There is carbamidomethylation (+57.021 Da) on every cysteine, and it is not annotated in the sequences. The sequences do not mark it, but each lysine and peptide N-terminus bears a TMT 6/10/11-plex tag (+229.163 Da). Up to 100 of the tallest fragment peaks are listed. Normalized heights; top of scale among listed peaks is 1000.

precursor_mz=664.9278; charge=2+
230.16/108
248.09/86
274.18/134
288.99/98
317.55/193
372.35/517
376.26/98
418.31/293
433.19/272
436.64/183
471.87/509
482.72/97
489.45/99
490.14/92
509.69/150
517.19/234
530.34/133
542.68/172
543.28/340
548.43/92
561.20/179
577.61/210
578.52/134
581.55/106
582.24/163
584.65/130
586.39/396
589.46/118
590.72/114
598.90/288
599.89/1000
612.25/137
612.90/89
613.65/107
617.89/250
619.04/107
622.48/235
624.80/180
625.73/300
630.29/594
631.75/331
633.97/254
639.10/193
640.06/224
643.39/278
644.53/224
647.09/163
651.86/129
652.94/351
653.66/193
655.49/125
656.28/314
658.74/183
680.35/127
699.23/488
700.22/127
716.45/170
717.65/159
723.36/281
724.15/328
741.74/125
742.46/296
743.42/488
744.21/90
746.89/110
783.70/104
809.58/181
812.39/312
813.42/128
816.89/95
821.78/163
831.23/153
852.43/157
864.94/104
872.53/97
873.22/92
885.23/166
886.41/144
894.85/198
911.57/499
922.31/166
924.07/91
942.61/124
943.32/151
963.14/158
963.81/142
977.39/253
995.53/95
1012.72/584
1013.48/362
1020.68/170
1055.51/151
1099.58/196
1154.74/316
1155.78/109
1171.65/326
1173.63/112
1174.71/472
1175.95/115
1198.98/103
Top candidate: STVILQALVR, probability 99%
PTMs: only the fixed ones | Chemical formula: C57[13C]4H110N15[15N]O16 | Calculated mass: 1327.8390 Da | Mass error: +1.5 ppm | Intensity explained: 26% | Bonds covered: 8 of 9 | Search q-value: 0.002 | Protein: Abnormal spindle-like microcephaly-associated protein (ASPM, Q8IZT6) | Residues: 3082-3091 | Organism: Homo sapiens | Measured neutral mass: 1327.841 Da | Residues the ladder does not order: Q6-A7
Fragment matches:
m/z 274.18: y2
m/z 418.31: b2
m/z 517.19: b3
m/z 586.39: y5
m/z 612.25: b4-H2O
m/z 630.29: b4
m/z 656.28: precursor-H2O++
m/z 699.23: y6
m/z 700.22: y6 iso1
m/z 743.42: b5
m/z 812.39: y7
m/z 813.42: y7 iso1
m/z 911.57: y8
m/z 942.61: b7
m/z 1012.72: y9
m/z 1055.51: b8
m/z 1154.74: b9
m/z 1155.78: b9 iso1

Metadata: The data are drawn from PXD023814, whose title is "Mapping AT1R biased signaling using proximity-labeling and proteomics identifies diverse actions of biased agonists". The biological source of the sample is Homo sapiens. Doxycycline-induced AT1R-APEX cells, biotin-phenol/H2O2 labeling, TCA precipitation, streptavidin enrichment, LysC/trypsin on-bead digestion, SL-TMT labeling and pooling, Sep-Pak C18; Orbitrap Fusion / Fusion Lumos LC-MS/MS. Sample details: material: cells (streptavidin-enriched proximity-labeled proteins); genotype: doxycycline-inducible AT1R-APEX overexpression; extract: biotin-streptavidin enrichment; method: TMT multiplexed labeling, Orbitrap. enzyme=trypsin. Ion dissociation was performed by CID. The fragment scans are low resolution (about ±0.5 m/z).